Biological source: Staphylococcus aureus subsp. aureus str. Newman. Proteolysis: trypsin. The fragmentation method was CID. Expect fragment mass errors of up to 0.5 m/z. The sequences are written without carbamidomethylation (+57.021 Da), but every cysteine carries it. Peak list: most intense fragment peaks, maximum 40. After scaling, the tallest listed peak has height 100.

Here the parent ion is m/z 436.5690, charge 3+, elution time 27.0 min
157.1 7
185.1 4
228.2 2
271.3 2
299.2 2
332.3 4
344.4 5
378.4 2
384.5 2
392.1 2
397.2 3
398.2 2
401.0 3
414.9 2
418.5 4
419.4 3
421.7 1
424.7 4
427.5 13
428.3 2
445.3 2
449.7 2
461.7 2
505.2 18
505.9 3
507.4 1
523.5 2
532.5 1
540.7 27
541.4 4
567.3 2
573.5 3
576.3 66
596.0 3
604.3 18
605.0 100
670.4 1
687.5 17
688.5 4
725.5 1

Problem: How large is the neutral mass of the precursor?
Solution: 1306.685 Da, obtained as 3 × (m/z − 1.00728).

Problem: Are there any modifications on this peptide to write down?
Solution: Yes, report a heavy SILAC label on K10 and a heavy SILAC label on R12.

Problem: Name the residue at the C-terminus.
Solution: Arginine, R.

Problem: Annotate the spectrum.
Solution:
- y_1 +R[Label:13C(6)15N(4)], 185.1
- y_6²⁺, 397.2
- y_7²⁺ +E, 461.7
- y_8²⁺ +S, 505.2
- y_9²⁺ +A, 540.7
- y_10²⁺ +A, 576.3
- y_11²⁺ +G, 605.0
- b_2 +VG, 157.1
- b_3 +A, 228.2

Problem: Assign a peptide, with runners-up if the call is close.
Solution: VGAASETELK[Label:13C(6)15N(2)]ER[Label:13C(6)15N(4)], 99%

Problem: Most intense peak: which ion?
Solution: For m/z 605.0, the assignment is y_11²⁺: the last 11 residues (GAASETELKER), charge 2+.

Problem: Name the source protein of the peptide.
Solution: Chaperonin GroEL (groEL, A6QIM7), residues 379 to 390.

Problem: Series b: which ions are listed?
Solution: b2 and b3.